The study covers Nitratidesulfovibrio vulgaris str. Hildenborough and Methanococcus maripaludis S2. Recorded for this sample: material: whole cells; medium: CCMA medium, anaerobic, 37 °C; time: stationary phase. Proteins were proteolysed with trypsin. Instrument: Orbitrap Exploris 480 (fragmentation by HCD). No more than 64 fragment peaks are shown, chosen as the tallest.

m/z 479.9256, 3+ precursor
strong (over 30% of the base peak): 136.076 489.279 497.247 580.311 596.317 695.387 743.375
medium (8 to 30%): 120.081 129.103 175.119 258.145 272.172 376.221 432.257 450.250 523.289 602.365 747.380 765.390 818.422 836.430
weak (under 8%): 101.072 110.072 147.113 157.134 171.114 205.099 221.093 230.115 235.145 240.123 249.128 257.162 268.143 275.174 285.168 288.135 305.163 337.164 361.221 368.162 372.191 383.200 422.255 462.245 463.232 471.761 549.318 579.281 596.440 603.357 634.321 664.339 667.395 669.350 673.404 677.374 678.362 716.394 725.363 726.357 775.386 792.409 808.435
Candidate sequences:
1) QRPDVVYGFTQK 99%
PTMs: none
Monoisotopic mass: 1436.7412 Da
Share of listed intensity explained: 58%
Backbone bonds with an ion: 9 of 11
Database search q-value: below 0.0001
Protein match: Vitamin B12-dependent ribonucleotide reductase (DVU_3379, Q725P5)
Position in protein: 631-642
Measured neutral mass: 1436.755 Da
Residues the ladder does not order: Q1-R2, P3-D4
What each peak is: y1 (147.11); y2 (275.17); y3 (376.22); y4 (523.29); y5 (580.31); y6 (743.38); y6^2 (372.19); b2 (285.17); b4 (497.25); b4^2 (249.13); b5 (596.32); b6 (695.39); y1-18 (129.10); y2-18 (257.16); y2-17 (258.15); y6-18 (725.36); b2-17 (268.14); b4-18^2 (240.12); b6-18 (677.37); b6-17 (678.36); a1 (101.07); a6 (667.40); GF internal (205.10); YG internal (221.09); TQ internal (230.12); YGF internal (368.16); immonium F (120.08); immonium Y (136.08)